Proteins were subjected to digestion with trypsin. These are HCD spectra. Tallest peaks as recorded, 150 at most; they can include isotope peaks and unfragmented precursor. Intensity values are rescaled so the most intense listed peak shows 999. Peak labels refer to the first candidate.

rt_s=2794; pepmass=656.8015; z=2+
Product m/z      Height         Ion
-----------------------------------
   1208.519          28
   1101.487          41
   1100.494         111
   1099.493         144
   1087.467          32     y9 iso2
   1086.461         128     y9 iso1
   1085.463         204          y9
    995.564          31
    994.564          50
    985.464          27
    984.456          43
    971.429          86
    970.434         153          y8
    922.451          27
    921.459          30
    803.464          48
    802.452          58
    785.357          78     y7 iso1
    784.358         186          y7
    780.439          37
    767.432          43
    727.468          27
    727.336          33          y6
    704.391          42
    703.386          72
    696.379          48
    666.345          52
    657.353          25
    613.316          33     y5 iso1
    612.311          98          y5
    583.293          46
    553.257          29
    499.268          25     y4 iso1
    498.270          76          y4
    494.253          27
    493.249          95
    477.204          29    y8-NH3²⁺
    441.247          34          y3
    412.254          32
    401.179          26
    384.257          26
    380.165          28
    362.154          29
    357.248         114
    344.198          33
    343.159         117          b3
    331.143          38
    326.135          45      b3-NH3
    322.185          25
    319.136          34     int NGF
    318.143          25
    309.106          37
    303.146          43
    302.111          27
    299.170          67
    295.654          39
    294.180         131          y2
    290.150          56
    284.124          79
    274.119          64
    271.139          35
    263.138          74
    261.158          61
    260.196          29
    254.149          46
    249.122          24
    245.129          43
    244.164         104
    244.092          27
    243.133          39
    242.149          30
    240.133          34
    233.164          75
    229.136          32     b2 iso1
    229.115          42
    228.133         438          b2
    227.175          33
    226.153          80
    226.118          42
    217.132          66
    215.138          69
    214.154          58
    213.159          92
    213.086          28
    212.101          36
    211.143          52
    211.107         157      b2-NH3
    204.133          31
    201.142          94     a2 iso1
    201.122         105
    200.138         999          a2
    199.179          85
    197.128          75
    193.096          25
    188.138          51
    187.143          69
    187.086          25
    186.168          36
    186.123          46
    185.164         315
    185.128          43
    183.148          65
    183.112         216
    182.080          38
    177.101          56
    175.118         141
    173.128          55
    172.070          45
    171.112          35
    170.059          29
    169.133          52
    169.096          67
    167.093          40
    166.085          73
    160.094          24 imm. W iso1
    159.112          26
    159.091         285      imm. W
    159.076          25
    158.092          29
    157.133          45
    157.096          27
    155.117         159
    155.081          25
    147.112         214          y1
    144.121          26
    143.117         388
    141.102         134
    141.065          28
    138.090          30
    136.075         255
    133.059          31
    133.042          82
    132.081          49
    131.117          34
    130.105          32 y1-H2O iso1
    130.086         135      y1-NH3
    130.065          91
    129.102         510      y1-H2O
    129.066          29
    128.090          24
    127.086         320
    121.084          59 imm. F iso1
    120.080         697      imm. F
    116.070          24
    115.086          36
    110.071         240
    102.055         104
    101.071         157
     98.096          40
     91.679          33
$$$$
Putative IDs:
- NLDWGDNGFFK	very high, 99%
Mods: none
Monoisotopic mass: 1311.5884 Da
Error: +0.0 ppm
Explained intensity: 40%
Observed mass: 1311.588 Da
Peptide ends: one end was not made by the enzyme